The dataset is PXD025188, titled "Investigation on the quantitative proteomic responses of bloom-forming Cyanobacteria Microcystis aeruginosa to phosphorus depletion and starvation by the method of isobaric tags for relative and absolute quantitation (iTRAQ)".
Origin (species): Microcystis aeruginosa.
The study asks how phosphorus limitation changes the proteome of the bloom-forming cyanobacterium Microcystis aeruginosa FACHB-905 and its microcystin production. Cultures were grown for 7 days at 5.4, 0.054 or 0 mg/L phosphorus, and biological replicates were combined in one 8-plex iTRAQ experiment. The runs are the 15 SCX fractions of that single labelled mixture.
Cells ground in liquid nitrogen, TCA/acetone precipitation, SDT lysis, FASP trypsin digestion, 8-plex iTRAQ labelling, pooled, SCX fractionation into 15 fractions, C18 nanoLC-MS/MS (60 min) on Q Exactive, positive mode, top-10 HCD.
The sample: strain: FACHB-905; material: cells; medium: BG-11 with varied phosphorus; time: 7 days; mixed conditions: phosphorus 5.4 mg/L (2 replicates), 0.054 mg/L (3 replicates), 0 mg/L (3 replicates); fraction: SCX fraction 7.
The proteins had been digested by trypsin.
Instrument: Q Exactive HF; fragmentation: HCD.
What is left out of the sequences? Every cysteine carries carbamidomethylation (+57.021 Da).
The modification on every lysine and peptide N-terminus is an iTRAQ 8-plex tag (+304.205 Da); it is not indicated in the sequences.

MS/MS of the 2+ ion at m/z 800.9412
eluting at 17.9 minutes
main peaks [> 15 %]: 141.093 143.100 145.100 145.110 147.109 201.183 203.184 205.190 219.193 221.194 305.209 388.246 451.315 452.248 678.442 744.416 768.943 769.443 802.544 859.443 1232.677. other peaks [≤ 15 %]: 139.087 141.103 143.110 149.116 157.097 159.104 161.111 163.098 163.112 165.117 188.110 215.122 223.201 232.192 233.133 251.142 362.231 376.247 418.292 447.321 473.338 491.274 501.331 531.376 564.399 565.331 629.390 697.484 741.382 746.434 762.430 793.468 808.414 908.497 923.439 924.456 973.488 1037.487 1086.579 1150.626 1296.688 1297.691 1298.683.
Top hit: M(ox)IQDN(deam)NIK [near certain, 99%]
Modified residues: oxidation on M1 and deamidation on N5
Chemical formula: C54[13C]14H117N17[15N]2O22S
Precursor error: -4.6 ppm
Protein match: Glutamine synthetase (glnA, B0JXC2)
Marked peaks:
cleaved tag: 305.209
y1: 451.315
b1: 452.248
b2-CH4SO: 501.331
y2: 564.399
b2: 565.331
b3-CH4SO: 629.390
y3: 678.442
b4-CH4SO: 744.416
prec-CH4SO 2+: 768.943
prec-CH4SO 2+ isotope: 769.443
y4: 793.468
b4: 808.414
b5-CH4SO: 859.443
y5: 908.497
b5: 923.439
b6-CH4SO: 973.488
b6: 1037.487